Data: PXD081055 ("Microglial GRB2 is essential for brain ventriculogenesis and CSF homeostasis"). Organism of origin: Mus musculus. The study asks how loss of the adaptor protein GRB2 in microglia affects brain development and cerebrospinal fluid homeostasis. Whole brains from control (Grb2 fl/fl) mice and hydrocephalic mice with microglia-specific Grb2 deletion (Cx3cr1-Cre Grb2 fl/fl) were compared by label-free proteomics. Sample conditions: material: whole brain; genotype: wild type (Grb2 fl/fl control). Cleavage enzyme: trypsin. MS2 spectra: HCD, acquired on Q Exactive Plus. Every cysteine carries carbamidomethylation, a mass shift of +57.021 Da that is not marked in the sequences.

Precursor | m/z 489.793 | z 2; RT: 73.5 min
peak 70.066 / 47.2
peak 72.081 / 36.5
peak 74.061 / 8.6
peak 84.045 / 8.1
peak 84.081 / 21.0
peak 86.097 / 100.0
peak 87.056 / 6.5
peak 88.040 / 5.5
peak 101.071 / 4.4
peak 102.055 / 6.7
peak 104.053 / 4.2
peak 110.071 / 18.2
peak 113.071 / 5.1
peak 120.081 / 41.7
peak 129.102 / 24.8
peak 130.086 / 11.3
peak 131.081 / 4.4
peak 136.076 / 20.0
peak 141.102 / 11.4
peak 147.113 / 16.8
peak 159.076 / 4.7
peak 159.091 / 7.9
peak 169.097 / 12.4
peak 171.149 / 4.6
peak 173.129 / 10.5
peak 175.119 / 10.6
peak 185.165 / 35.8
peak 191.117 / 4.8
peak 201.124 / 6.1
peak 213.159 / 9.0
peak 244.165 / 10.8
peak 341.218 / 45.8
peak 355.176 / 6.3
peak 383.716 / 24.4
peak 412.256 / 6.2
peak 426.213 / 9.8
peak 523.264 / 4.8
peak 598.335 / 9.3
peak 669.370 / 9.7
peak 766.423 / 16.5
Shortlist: {"IVPAWAPPK": "99%"}
Modifications: none
Monoisotopic mass: 977.5698 Da
Bonds covered: 7 of 8
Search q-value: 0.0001
From protein: Large ribosomal subunit protein mL45 (Mrpl45, Q9D0Q7)
Protein's organism: Mus musculus
Neutral mass: 977.571 Da
Marked peaks:
peak 70.066 / 47.2 <P immonium>
peak 72.081 / 36.5 <V immonium>
peak 74.061 / 8.6 <unassigned>
peak 84.045 / 8.1 <unassigned>
peak 84.081 / 21.0 <K-17 immonium>
peak 86.097 / 100.0 <L/I immonium>
peak 87.056 / 6.5 <unassigned>
peak 88.040 / 5.5 <unassigned>
peak 101.071 / 4.4 <unassigned>
peak 102.055 / 6.7 <unassigned>
peak 104.053 / 4.2 <unassigned>
peak 110.071 / 18.2 <unassigned>
peak 113.071 / 5.1 <unassigned>
peak 120.081 / 41.7 <unassigned>
peak 129.102 / 24.8 <y1-18>
peak 130.086 / 11.3 <y1-17>
peak 131.081 / 4.4 <unassigned>
peak 136.076 / 20.0 <unassigned>
peak 141.102 / 11.4 <int PA-28>
peak 147.113 / 16.8 <y1>
peak 159.076 / 4.7 <unassigned>
peak 159.091 / 7.9 <W immonium>
peak 169.097 / 12.4 <int PA>
peak 171.149 / 4.6 <unassigned>
peak 173.129 / 10.5 <unassigned>
peak 175.119 / 10.6 <unassigned>
peak 185.165 / 35.8 <a2>
peak 191.117 / 4.8 <unassigned>
peak 201.124 / 6.1 <unassigned>
peak 213.159 / 9.0 <b2>
peak 244.165 / 10.8 <y2>
peak 341.218 / 45.8 <y3>
peak 355.176 / 6.3 <int PAW>
peak 383.716 / 24.4 <y7^2>
peak 412.256 / 6.2 <y4>
peak 426.213 / 9.8 <int PAWA>
peak 523.264 / 4.8 <int PAWAP>
peak 598.335 / 9.3 <y5>
peak 669.370 / 9.7 <y6>
peak 766.423 / 16.5 <y7>